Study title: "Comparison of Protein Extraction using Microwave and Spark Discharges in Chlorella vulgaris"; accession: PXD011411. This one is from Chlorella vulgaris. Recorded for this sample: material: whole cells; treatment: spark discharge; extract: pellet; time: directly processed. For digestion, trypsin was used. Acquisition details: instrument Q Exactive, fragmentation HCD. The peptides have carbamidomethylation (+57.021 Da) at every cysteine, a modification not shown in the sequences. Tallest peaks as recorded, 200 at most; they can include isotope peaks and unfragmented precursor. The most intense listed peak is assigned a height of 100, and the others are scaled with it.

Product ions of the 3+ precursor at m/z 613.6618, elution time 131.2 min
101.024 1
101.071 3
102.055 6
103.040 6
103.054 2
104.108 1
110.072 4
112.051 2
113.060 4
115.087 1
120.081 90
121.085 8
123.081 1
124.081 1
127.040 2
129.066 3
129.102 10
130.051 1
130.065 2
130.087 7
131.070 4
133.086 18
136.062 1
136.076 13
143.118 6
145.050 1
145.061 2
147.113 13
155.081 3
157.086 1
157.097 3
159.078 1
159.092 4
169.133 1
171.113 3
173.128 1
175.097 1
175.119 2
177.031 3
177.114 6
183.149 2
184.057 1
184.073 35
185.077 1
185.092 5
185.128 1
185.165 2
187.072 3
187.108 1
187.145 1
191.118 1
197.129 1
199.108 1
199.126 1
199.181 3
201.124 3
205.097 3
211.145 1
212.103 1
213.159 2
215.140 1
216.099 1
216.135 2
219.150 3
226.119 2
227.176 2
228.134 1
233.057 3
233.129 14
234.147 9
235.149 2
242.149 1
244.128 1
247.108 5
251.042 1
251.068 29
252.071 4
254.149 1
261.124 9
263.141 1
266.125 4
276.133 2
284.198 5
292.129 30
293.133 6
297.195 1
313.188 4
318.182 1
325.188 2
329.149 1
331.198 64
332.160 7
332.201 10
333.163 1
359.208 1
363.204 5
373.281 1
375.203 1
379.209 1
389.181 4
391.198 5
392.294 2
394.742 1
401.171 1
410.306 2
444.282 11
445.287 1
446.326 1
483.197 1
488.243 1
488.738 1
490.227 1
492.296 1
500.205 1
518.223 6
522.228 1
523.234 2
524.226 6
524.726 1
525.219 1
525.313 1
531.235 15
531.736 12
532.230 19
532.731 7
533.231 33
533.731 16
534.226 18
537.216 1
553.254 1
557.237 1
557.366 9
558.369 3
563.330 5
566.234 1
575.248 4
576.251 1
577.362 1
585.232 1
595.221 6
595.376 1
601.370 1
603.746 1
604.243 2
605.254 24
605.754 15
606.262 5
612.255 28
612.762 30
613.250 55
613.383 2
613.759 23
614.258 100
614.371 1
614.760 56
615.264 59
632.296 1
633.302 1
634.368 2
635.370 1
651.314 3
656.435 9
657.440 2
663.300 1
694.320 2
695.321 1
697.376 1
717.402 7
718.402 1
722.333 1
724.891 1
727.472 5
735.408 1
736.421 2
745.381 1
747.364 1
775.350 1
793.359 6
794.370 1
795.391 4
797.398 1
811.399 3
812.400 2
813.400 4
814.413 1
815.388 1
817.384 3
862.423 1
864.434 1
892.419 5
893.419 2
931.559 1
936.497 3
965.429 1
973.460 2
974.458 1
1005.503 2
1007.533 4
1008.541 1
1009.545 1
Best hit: SGFVPYAGEGFAVLIPSK
Estimated confidence: 99%
Mass error: +1.2 ppm
Cleavages seen: 13 of 17
Observed mass: 1837.964 Da
Fragment ions: 102.055 -> immonium E; 120.081 -> immonium F; 121.085 -> immonium F iso1; 129.102 -> y1-H2O; 130.087 -> y1-NH3; 136.076 -> immonium Y; 145.061 -> b2; 147.113 -> y1; 157.097 -> y3-H2O++; 216.135 -> y2-H2O; 234.147 -> y2; 235.149 -> y2 iso1; 276.133 -> int(GFA); 284.198 -> int(AVL); 292.129 -> b3; 293.133 -> b3 iso1; 313.188 -> y3-H2O; 318.182 -> int(FAV); 331.198 -> y3; 332.160 -> int(PYA); 332.201 -> y3 iso1; 333.163 -> int(PYA) iso1; 363.204 -> a4; 375.203 -> int(GFAV); 389.181 -> int(PYAG); 391.198 -> b4; 444.282 -> y4; 445.287 -> y4 iso1; 518.223 -> int(PYAGE); 557.366 -> y5; 558.369 -> y5 iso1; 575.248 -> int(PYAGEG); 576.251 -> int(PYAGEG) iso1; 633.302 -> b6-H2O; 651.314 -> b6; 656.435 -> y6; 657.440 -> y6 iso1; 724.891 -> y14++; 727.472 -> y7; 931.559 -> y9; 965.429 -> b10